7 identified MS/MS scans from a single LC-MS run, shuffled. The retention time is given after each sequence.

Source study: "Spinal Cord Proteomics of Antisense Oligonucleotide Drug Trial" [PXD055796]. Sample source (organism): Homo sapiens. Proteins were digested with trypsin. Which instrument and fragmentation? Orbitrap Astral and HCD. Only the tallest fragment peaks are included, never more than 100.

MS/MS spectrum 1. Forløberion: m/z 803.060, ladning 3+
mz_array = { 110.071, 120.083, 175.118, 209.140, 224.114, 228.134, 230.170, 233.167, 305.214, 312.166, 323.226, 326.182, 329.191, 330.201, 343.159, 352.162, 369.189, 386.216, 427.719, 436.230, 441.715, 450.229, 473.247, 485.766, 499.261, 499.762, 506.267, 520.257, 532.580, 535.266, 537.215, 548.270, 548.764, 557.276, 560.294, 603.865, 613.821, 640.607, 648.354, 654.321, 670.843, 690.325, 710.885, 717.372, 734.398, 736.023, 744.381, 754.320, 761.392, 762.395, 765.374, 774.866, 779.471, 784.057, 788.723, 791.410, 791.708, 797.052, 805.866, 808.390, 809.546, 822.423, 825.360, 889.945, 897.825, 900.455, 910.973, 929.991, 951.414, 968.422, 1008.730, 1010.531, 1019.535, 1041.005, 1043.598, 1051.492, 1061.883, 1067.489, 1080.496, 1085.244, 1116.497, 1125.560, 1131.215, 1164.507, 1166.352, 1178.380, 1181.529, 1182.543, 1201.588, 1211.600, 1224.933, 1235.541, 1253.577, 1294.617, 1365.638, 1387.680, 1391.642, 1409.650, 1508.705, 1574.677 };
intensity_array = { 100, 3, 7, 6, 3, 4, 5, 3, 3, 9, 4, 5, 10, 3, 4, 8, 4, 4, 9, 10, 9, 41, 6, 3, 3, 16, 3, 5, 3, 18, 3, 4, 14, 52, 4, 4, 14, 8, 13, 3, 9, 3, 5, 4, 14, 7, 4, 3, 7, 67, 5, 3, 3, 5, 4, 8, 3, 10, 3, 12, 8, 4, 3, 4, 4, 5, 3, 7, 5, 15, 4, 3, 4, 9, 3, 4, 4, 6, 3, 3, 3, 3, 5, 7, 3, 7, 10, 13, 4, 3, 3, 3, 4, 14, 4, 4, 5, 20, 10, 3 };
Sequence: [TMTpro]-DDLNHVDLNVC[Carbamidomethyl]TSFSGPGR
Certainty: 0.99
Ions assigned: 110.071 [imm. H]; 120.083 [imm. F]; 175.118 [y1]; 228.134 [LN internal]; 305.214 [intact tag]; 312.166 [y3-17]; 329.191 [y3]; 343.159 [DLN internal]; 352.162 [HVD internal]; 369.189 [y4-17]; 386.216 [y4]; 441.715 [b5-17^2+]; 450.229 [b5^2+]; 473.247 [y5]; 499.762 [b6^2+]; 535.266 [b2]; 548.270 [b7-18^2+]; 548.764 [b7-17^2+]; 557.276 [b7^2+]; 613.821 [b8^2+]; 648.354 [b3]; 670.843 [b9^2+]; 690.325 [y7-17]; 734.398 [a4]; 744.381 [b4-18]; 762.395 [b4]; 797.052 [precursor-18^3+]; 808.390 [y8]; 951.414 [y9-17]; 968.422 [y9]; 1067.489 [y10]; 1164.507 [y11-17]; 1181.529 [y11]; 1294.617 [y12]; 1391.642 [y13-18]; 1409.650 [y13]; 1508.705 [y14]
Recorded at 7.5 min

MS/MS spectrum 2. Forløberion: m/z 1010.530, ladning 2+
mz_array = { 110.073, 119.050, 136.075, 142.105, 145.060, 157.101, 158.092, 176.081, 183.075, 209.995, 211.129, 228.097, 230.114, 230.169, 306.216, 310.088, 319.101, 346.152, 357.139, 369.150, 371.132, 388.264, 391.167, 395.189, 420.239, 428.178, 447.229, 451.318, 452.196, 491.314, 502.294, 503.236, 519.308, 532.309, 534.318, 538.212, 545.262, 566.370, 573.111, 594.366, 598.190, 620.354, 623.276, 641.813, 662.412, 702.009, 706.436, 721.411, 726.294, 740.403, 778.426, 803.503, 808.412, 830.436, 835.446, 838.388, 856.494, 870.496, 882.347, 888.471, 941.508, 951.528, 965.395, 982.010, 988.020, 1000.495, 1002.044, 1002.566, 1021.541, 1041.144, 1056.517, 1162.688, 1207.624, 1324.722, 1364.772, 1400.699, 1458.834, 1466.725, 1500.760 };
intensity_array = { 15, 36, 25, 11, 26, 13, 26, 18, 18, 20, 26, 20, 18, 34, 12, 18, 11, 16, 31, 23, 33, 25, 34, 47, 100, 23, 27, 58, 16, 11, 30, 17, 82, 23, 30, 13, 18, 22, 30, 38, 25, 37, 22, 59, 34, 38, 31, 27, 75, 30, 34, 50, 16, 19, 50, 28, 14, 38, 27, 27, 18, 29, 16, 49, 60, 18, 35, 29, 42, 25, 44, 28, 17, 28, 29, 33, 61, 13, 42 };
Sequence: [TMTpro]-DVTTGYDSSQPNK[TMTpro]
Certainty: 0.99
Ions assigned: 136.075 [imm. Y]; 420.239 [b1]; 451.318 [y1]; 491.314 [a2]; 519.308 [b2]; 620.354 [b3]; 641.813 [y9-17^2+]; 662.412 [y3]; 721.411 [b4]; 778.426 [b5]; 1056.517 [b7]; 1400.699 [y10]
Recorded at 2.8 min

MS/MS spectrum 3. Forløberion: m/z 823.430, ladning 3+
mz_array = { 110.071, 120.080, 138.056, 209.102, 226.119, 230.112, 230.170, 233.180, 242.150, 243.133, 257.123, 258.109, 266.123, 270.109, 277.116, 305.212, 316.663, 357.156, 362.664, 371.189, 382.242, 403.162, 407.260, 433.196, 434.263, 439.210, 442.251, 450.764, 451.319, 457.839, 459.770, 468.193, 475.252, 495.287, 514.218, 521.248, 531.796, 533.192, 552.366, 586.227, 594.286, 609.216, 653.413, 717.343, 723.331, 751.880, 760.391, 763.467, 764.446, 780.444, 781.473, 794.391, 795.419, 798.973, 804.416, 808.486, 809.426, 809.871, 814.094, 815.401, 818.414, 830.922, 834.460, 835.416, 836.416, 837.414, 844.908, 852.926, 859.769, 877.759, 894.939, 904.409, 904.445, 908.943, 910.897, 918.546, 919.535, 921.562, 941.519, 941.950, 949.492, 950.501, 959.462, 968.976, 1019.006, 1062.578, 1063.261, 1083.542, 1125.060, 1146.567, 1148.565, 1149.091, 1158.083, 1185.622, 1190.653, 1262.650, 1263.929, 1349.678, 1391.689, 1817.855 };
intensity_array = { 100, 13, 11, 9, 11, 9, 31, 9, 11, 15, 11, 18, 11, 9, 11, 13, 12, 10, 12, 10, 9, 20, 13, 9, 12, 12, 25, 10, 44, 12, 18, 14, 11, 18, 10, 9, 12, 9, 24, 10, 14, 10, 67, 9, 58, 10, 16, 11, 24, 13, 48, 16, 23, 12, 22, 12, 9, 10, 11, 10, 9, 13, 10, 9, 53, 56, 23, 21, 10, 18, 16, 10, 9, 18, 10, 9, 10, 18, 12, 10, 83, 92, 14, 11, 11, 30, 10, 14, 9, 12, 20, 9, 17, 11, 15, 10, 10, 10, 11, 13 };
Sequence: [TMTpro]-EC[Carbamidomethyl]ELLLQEC[Carbamidomethyl]AHQTTK[TMTpro]
Certainty: 0.99
Ions assigned: 110.071 [imm. H]; 305.212 [intact tag]; 403.162 [C[Carbamidomethyl]EL internal]; 434.263 [b1]; 450.764 [y5-18^2+]; 451.319 [y1]; 459.770 [y5^2+]; 495.287 [y6^2+]; 552.366 [y2]; 594.286 [b2]; 653.413 [y3]; 723.331 [b3]; 751.880 [y10-17^2+]; 760.391 [y10^2+]; 763.467 [y4-18]; 764.446 [y4-17]; 781.473 [y4]; 818.414 [b4-18]; 836.416 [b4]; 837.414 [b4 isotope]; 949.492 [b5]; 950.501 [b5 isotope]; 1062.578 [b6]; 1190.653 [b7]
Recorded at 5.2 min

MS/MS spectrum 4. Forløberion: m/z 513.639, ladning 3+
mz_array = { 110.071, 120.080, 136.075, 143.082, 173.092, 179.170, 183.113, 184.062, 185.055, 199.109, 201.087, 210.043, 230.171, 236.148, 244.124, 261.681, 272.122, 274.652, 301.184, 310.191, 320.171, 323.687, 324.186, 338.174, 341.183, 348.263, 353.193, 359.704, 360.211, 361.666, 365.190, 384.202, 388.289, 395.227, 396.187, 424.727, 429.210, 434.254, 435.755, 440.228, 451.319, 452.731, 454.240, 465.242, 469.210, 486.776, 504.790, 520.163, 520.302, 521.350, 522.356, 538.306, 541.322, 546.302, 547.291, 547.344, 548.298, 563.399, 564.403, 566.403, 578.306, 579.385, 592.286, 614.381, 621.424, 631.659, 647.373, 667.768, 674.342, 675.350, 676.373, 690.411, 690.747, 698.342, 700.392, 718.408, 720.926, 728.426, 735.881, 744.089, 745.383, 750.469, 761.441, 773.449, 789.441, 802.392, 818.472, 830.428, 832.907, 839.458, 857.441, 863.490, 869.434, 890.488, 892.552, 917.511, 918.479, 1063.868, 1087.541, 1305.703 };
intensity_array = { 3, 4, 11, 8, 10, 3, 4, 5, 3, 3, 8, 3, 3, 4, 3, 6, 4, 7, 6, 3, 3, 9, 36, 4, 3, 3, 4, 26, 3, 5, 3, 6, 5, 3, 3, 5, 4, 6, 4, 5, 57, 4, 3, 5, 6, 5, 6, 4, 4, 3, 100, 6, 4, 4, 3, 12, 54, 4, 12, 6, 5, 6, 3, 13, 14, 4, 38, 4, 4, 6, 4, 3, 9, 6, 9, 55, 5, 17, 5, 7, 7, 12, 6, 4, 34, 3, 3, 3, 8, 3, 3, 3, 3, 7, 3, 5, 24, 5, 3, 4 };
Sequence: [TMTpro]-NEVAAEVAK[TMTpro]
Certainty: 0.98
Ions assigned: 143.082 [AA internal]; 173.092 [AE-28 internal]; 201.087 [AE internal]; 261.681 [y2^2+]; 272.122 [AAE internal]; 451.319 [y1]; 520.302 [a2]; 522.356 [y2]; 548.298 [b2]; 621.424 [y3]; 647.373 [b3]; 690.411 [a4]; 700.392 [b4-18]; 718.408 [b4]; 750.469 [y4]; 761.441 [a5]; 789.441 [b5]; 890.488 [a6]; 892.552 [y6]; 918.479 [b6]
Recorded at 3.6 min

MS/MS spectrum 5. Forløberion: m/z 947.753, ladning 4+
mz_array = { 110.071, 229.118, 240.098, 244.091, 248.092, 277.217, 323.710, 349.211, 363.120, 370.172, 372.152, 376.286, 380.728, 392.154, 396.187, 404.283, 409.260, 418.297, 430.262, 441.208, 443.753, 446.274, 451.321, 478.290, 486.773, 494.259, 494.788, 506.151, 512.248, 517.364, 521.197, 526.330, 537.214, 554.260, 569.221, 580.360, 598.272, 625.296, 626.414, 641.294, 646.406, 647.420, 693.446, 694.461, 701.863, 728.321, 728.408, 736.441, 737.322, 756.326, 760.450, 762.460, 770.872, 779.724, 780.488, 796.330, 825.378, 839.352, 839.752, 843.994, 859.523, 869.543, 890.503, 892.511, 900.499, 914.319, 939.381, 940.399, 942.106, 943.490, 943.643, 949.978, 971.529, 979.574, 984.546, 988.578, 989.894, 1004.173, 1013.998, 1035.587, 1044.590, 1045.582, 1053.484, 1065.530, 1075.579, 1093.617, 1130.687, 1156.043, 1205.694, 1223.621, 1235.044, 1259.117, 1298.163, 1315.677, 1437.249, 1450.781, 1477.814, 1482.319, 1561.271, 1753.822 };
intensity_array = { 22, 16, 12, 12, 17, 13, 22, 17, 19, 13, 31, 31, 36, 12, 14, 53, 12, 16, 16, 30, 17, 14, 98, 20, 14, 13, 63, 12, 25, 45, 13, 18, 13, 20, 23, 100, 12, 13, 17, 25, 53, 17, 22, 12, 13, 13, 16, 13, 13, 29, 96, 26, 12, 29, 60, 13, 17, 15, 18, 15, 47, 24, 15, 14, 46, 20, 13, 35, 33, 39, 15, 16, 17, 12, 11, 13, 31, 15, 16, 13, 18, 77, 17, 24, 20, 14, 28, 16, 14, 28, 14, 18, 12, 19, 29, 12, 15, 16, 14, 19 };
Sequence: [TMTpro]-VLENVEGLPSPGSQAAEDLQQDINAQSLEK[TMTpro]
Certainty: 0.99
Ions assigned: 370.172 [PGSQ internal]; 372.152 [QQD internal]; 376.286 [a1]; 404.283 [b1]; 441.208 [PGSQA internal]; 451.321 [y1]; 512.248 [PGSQAA internal]; 517.364 [b2]; 554.260 [PSPGSQ internal]; 580.360 [y2]; 646.406 [b3]; 693.446 [y3]; 760.450 [b4]; 762.460 [y4-18]; 780.488 [y4]; 859.523 [b5]; 943.490 [precursor-17^4+]; 971.529 [b6-17]; 979.574 [y6]; 988.578 [b6]; 1045.582 [b7]; 1093.617 [y7]; 1223.621 [y20^2+]; 1315.677 [y22^2+]
Recorded at 13.5 min

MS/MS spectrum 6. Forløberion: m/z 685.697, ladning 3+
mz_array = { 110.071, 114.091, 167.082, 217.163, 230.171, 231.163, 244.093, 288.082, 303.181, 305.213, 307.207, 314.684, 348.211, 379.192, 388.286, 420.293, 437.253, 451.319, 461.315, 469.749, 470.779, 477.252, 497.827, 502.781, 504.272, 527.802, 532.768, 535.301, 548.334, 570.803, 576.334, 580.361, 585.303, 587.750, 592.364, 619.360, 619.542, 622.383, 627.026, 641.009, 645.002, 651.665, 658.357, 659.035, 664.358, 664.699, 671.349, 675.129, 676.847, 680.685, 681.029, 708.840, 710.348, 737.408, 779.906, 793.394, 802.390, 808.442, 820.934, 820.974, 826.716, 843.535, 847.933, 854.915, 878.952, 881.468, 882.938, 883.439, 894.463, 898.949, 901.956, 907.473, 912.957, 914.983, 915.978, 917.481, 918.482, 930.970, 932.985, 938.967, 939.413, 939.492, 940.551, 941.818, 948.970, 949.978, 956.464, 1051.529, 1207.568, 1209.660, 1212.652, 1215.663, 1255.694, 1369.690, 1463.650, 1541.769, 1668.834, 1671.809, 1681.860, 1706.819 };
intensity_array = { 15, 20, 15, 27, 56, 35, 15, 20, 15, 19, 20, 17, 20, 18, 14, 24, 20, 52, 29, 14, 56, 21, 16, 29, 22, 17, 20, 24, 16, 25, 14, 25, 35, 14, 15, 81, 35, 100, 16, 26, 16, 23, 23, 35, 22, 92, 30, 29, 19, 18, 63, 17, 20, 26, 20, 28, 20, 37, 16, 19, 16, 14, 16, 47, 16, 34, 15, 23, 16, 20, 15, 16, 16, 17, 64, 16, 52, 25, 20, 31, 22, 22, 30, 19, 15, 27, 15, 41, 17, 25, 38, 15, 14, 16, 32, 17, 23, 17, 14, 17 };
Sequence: [TMTpro]-RPAM[Oxidation]LDNEADGNK[TMTpro]
Certainty: 0.98
Ions assigned: 231.163 [b1^2+]; 303.181 [y3-17^2+]; 305.213 [intact tag]; 451.319 [y1]; 461.315 [b1]; 502.781 [b6^2+]; 548.334 [y2-17]; 622.383 [y3]; 708.840 [b10-17^2+]; 737.408 [y4]; 808.442 [y5]; 940.551 [b6-64]; 1051.529 [y7]
Recorded at 1.7 min

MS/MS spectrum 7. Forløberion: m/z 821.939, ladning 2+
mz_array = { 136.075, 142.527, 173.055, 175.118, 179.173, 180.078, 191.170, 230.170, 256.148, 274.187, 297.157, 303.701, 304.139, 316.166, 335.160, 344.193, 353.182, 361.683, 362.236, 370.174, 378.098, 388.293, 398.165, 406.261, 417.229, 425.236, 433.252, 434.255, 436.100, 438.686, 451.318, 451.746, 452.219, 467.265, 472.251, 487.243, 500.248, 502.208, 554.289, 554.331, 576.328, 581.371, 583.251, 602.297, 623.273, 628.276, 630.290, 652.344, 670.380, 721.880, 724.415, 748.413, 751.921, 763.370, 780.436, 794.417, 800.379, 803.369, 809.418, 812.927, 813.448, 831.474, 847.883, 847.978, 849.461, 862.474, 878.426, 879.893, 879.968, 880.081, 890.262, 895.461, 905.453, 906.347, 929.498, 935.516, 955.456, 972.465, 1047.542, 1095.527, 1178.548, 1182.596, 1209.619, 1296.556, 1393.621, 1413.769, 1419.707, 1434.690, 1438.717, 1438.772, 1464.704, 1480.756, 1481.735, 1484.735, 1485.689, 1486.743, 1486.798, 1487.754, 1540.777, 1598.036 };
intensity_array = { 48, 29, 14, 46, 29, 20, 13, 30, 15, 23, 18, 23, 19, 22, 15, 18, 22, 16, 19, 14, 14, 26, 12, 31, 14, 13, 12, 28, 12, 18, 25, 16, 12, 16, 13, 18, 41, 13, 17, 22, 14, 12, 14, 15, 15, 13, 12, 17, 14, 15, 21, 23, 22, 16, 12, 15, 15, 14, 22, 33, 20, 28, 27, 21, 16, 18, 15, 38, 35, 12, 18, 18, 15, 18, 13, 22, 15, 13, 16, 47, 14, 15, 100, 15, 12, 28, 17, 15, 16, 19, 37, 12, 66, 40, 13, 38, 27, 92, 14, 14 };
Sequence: [TMTpro]-ELSNTAAYQSVR
Certainty: 0.99
Ions assigned: 136.075 [imm. Y]; 175.118 [y1]; 274.187 [y2]; 344.193 [y3-17]; 406.261 [a1]; 434.255 [b1]; 472.251 [y4-17]; 652.344 [y5]; 748.413 [b4]; 794.417 [y7]; 812.927 [precursor-18^2+]; 849.461 [b5]; 878.426 [y8-17]; 895.461 [y8]; 1209.619 [y11]
Recorded at 3.0 min